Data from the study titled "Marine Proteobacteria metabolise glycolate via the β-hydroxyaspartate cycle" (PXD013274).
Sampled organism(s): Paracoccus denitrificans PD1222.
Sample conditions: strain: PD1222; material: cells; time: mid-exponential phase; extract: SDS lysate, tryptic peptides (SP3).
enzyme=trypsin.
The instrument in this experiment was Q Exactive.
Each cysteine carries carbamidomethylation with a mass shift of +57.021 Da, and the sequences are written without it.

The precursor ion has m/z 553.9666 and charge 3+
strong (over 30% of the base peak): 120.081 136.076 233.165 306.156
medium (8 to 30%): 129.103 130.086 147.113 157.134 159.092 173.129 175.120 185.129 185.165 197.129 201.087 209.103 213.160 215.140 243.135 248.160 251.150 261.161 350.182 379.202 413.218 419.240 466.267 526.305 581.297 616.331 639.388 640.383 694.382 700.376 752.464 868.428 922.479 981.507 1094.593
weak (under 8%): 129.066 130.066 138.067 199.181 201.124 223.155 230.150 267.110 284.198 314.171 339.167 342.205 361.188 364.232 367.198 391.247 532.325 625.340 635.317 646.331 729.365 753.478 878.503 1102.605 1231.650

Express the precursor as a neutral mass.
1658.878 Da, found by subtracting 1.00728 from the m/z and multiplying the difference by 3.

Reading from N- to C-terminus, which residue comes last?
It is lysine (K).

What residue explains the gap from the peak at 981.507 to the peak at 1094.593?
The two peaks differ by 113.086; this matches leucine or isoleucine (L/I), residue mass 113.084.

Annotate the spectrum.
y1 +K = 147.11, y2 +T = 248.16, y3 +M = 379.20, y5 +FV = 625.34, y7 +EN = 868.43, y8 +I = 981.51, y9 +L = 1094.59, y10 +H = 1231.65, y10²⁺ = 616.33, y12²⁺ +PA = 700.38, b2 +IF = 261.16, y1-H2O = 129.10, y1-NH3 = 130.09, y2-H2O = 230.15, y3-H2O = 361.19, a2 = 233.17, int PAH = 306.16, int PAHL = 419.24, int PAHLI = 532.33, immonium F = 120.08

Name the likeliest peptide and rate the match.
1. IFPAHLIENFVMTK	0.99